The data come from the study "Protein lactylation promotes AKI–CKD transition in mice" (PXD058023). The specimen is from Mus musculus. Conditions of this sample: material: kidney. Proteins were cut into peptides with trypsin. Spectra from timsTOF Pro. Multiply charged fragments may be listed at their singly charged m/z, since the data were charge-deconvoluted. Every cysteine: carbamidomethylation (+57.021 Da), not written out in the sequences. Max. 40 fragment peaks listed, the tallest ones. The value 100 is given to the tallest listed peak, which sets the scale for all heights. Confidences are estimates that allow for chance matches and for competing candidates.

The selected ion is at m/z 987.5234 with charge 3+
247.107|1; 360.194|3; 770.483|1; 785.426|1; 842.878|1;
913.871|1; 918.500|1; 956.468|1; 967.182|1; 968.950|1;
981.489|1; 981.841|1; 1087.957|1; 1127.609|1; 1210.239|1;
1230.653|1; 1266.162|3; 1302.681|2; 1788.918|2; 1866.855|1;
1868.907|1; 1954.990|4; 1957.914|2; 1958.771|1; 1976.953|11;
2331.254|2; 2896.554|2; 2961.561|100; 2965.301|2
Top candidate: M[+15.9949]VLAAAGGVEHQQLLDLAQK[+86.0368]HLSSVSR (prob. 0.35)
Assignments: {"247.107": "b2", "360.194": "b3", "785.426": "y7", "981.841": "precursor-17^3+", "1127.609": "y9", "2331.254": "y20"}